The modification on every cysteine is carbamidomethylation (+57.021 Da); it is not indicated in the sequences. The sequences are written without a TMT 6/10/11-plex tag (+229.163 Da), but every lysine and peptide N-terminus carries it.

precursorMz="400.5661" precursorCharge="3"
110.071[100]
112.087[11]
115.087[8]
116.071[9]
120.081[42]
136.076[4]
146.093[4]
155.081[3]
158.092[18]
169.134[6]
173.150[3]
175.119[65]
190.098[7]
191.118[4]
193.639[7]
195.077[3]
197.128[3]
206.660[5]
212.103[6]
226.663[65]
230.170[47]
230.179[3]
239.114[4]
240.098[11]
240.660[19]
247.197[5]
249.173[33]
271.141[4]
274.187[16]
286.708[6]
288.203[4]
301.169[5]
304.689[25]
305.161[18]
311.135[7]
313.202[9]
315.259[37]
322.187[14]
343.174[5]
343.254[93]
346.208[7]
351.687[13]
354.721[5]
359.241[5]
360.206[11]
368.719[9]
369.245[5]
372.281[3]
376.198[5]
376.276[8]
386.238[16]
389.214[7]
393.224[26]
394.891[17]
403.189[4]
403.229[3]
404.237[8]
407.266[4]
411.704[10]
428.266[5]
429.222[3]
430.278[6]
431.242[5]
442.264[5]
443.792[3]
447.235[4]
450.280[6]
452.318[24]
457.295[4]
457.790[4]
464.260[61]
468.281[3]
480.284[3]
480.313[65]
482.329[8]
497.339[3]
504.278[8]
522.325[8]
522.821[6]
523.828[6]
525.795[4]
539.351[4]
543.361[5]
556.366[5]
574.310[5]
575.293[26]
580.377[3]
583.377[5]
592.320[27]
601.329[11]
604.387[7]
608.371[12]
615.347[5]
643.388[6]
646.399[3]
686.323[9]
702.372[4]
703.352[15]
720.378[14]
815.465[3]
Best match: LHQQAAFR
Reliability: 0.99
Could also be: -
Mods: only the fixed ones | Precursor mass error: -0.8 ppm | Explained intensity: 63% | Bond coverage: 7 of 7 | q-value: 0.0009 | Protein: Amino acid transporter heavy chain SLC3A1 (Slc3a1, Q91WV7) | Location: 656-663 | Precursor neutral mass: 1198.676 Da | Cleavage: one end was not made by the enzyme
Assigned peaks:
  175.12 y1 +R
  322.19 y2 +F
  393.22 y3 +A
  464.26 y4 +A
  592.32 y5 +Q
  720.38 y6 +Q
  429.22 y7++ +H
  343.25 b1 +L
  480.31 b2 +H
  240.66 b2++
  608.37 b3 +Q
  304.69 b3++
  368.72 b4++ +Q
  404.24 b5++ +A
  158.09 y1-NH3
  305.16 y2-NH3
  376.20 y3-NH3
  447.24 y4-NH3
  575.29 y5-NH3
  703.35 y6-NH3
  360.21 b4-NH3++
  431.24 b6-NH3++
  315.26 a1
  452.32 a2
  580.38 a3
  394.89 prec-NH3+++
  271.14 int QAA
  110.07 imm. H
  112.09 imm. R-NH3
  120.08 imm. F
  230.17 cleaved tag

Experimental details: Sample species: Mus musculus. Sample conditions: strain: C57BL/6N; sex: male and female mixed in TMT set. Cleaved with trypsin. The fragmentation method was HCD, and the measurements were made on Orbitrap Exploris 240.